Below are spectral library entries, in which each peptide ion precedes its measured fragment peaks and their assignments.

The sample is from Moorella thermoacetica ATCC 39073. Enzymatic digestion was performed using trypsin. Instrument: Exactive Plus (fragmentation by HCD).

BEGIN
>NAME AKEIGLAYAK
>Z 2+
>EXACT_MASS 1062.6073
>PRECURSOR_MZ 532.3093
74.061 31
84.045 56 <immonium E-H2O>
84.081 298 <immonium K-NH3>
86.097 357 <immonium L/I>
101.071 32
102.055 52 <immonium E>
110.071 75
112.087 37
113.071 24
115.087 32
120.081 51
129.102 999 <y1-H2O>
130.086 78 <y1-NH3>
136.076 120 <immonium Y>
143.118 75
147.113 116 <y1>
155.081 18
155.117 31
157.134 25
158.092 48
159.076 23
171.112 20
173.128 17
175.119 356
183.113 53 <b2-NH3>
185.165 61
195.112 22
197.128 27
200.139 186 <b2>
201.123 22 <y2-NH3>
212.102 29
213.159 17
215.139 39
218.150 73 <y2>
225.123 18
228.134 21
230.113 19
235.108 17
240.134 27
242.150 34 <int. GLA>
273.118 70
286.139 40
290.145 20
303.175 19
311.171 37 <b3-H2O>
329.182 89 <b3>
381.212 81 <y3>
399.224 21
403.230 53
452.251 58 <y4>
466.258 39
476.253 18
496.791 44 <y9^2>
497.300 16
514.261 139
515.247 29
565.332 19 <y5>
592.326 22
622.355 127 <y6>
663.361 24
735.440 112 <y7>
736.454 22
846.472 39 <b8>
864.481 189 <y8>
END
Assignment confidence: confident

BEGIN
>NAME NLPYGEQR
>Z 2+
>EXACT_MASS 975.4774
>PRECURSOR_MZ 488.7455
70.066 517 <immonium P>
72.081 398
74.061 27
83.264 29
84.045 44 <immonium E-H2O>
84.081 329
86.097 670 <immonium L/I>
87.056 35 <a1>
88.040 64
101.071 34 <immonium Q>
101.107 29
102.055 41 <immonium E>
110.072 92
112.087 41 <immonium R-NH3>
115.087 62
120.081 64
129.102 279
130.086 61
136.076 59 <immonium Y>
141.102 50
143.118 211
147.113 101
155.118 133
158.092 49 <y1-NH3>
159.092 42
171.113 130
173.128 33
175.119 295 <y1>
183.113 213
197.128 27
200.139 999 <a2>
201.123 32
215.139 26
225.098 27
228.134 117 <b2>
229.130 64
233.128 191 <int. PY-CO>
244.165 25
246.155 64
261.123 59 <int. PY>
286.150 24 <y2-NH3>
299.087 25
303.177 155 <y2>
333.192 27
359.240 33
359.652 23
371.166 34
375.182 426 <y6^2>
403.166 74
438.686 33
456.216 40
470.272 50
482.239 26
649.321 23
652.304 261 <y5>
731.354 24
732.330 38 <y6-NH3>
734.386 44
741.328 79
749.356 702 <y6>
751.373 25
805.323 70
848.458 32
872.428 24
END
Assignment confidence: confident

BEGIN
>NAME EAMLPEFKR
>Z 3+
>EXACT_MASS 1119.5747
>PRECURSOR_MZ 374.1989
84.045 139 <immonium E-H2O>
84.081 65 <immonium K-NH3>
86.097 999 <immonium L/I>
88.040 27
88.077 28
101.072 28
102.055 69 <a1>
104.053 260 <immonium M>
110.072 125
112.087 44 <immonium R-NH3>
120.081 277 <immonium F>
127.087 41
129.103 89
130.066 23
136.076 66
143.118 43
147.113 24
155.082 195
158.092 29 <y1-NH3>
172.116 67
173.092 45 <a2>
175.091 29 <int. AM-CO>
175.119 367 <y1>
183.077 63 <b2-H2O>
183.149 33 <int. LP-CO>
199.108 83 <int. PE-CO>
203.085 23 <int. AM>
211.144 23 <int. LP>
217.137 198 <int. ML-CO>
225.645 38 <y3^2>
227.102 83 <int. PE>
231.113 67
233.129 55
233.164 45
245.132 25 <int. ML>
249.123 33
249.161 25
255.144 34
270.124 42
272.172 445
273.659 27
281.162 23 <y4-H2O^2>
303.213 38 <y2>
314.116 47 <b3-H2O>
320.682 32
330.204 57
338.692 721 <y5^2>
352.195 24
356.070 36
358.068 30
368.201 83
395.235 86 <y6^2>
403.735 135
410.744 29
438.210 32
450.282 166 <y3>
465.245 23
503.775 24
576.330 32
579.325 173 <y4>
602.302 25
633.362 26
647.369 24
676.378 237 <y5>
END
Assignment confidence: confident

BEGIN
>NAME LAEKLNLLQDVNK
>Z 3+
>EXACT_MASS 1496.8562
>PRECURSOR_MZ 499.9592
110.071 161
120.081 220
129.102 999 <y1-H2O>
130.086 155 <y1-NH3>
136.076 175
143.117 101
147.113 283 <y1>
155.081 187
157.133 833 <a2>
159.091 64
173.092 63
175.119 236
185.128 709 <b2>
187.071 60
187.107 61
199.180 115
200.139 78 <int. LN-CO>
216.097 65 <int. QD-CO>
226.118 147
228.134 81 <int. LN>
235.107 135
240.134 180
244.091 67 <int. QD>
244.129 90 <y2-NH3>
246.180 199
261.155 338 <y2>
274.102 69
284.123 450
288.202 62
298.211 85
341.217 78 <int. LNL>
357.175 66 <int. LQD>
359.240 68
360.223 175 <y3>
369.211 91
371.228 68 <int. EKL>
377.745 62
397.207 177
432.245 90
442.265 92 <b4>
463.739 67
474.266 114
475.252 223 <y4>
519.276 232
581.329 93
585.297 143 <y5-H2O>
586.282 241 <y5-NH3>
590.314 294
601.307 134
603.309 335 <y5>
652.368 66 <b6-NH3>
657.372 61 <y11^2>
669.392 237 <b6>
692.890 85 <y12^2>
701.343 98
716.390 213 <y6>
718.371 71
782.474 290 <b7>
805.401 243
829.480 66 <y7>
918.482 69
943.520 142 <y8>
1056.606 143 <y9>
1104.553 105
END
Assignment confidence: confident

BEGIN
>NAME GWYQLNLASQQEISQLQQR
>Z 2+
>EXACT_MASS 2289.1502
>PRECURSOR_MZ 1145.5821
159.091 105 <immonium W>
175.118 245 <y1>
181.097 96
216.113 52 <a2>
228.133 86 <int. LN>
242.149 73 <int. QL>
244.107 416 <b2>
292.128 394 <int. YQ>
303.176 179 <y2>
312.170 60
339.164 65
341.217 64 <int. LNL>
356.191 55 <int. QLN>
357.189 55
362.148 59
405.212 52 <int. YQL>
407.169 173 <b3>
424.197 52
431.235 302 <y3>
468.223 66
478.207 56 <int. WYQ>
535.228 87 <b4>
544.318 254 <y4>
603.294 96
620.318 62 <y10-H2O^2>
631.288 56 <b5-NH3>
632.334 51
648.313 138 <b5>
672.378 163 <y5>
717.332 78
745.325 135 <b6-NH3>
759.408 764 <y6>
762.357 59 <b6>
858.412 139 <b7-NH3>
872.491 248 <y7>
873.505 101
875.430 120 <b7>
929.448 56 <b8-NH3>
946.466 57 <b8>
1001.535 248 <y8>
1112.575 85 <y9-NH3>
1129.594 339 <y9>
1209.075 51
1240.626 92 <y10-NH3>
1257.650 226 <y10>
1277.593 72
1326.658 61
1327.644 211 <y11-NH3>
1344.682 999 <y11>
1377.673 71
1397.700 57 <y12-H2O>
1398.698 97 <y12-NH3>
1399.684 80
1415.720 970 <y12>
1417.707 111
1511.782 62 <y13-NH3>
1514.732 70 <b13-NH3>
1528.798 355 <y13>
1625.821 92 <y14-NH3>
1626.794 50
1642.848 575 <y14>
1738.912 50 <y15-NH3>
1755.926 282 <y15>
1883.995 54 <y16>
END
Assignment confidence: confident